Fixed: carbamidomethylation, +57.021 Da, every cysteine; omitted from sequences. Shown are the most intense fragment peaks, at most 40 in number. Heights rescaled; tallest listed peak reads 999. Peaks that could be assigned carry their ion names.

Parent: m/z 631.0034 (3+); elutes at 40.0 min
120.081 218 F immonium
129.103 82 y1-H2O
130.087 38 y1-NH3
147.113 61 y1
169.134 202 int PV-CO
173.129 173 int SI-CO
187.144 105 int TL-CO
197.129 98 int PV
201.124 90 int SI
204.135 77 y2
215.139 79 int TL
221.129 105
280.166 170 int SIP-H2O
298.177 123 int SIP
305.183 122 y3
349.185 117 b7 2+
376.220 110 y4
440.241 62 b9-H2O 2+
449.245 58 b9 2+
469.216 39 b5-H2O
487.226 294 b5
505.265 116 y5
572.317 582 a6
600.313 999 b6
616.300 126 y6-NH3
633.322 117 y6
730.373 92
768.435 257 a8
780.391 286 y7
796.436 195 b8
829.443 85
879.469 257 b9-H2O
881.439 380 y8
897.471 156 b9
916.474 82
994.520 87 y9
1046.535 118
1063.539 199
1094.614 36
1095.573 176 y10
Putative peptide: REGGSIPVTLTFQEATGK - 99%
Chemical formula: C82H135N23O28
Mass error: +1.9 ppm
Share of listed intensity explained: 89%
Cleavages seen: 13 of 17

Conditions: The sample comes from Homo sapiens. Fragmentation | HCD.